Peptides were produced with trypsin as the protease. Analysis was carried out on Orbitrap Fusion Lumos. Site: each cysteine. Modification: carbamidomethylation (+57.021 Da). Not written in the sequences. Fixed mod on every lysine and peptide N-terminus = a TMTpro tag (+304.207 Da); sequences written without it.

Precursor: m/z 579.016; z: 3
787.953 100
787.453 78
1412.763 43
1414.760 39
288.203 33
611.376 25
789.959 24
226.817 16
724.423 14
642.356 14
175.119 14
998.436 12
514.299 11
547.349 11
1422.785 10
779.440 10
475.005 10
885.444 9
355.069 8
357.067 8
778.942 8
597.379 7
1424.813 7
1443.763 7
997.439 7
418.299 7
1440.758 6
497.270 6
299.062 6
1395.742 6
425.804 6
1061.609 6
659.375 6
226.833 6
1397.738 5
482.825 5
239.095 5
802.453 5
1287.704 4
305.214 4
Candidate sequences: {"LKNEQPQ[Deamidated]IR": "confident"}
PTMs: deamidation on Q7; Theoretical neutral mass: 1734.0285 Da; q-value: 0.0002; Observed mass: 1734.026 Da; Residues the ladder does not order: P6-Q7
Ions assigned:
175.12 y1
288.20 y2
305.21 intact tag
418.30 b1
425.80 b2++
482.83 b3++
497.27 y4-NH3
514.30 y4
547.35 b4++
611.38 b5++
642.36 y5
659.38 y8++
724.42 b7++
885.44 y7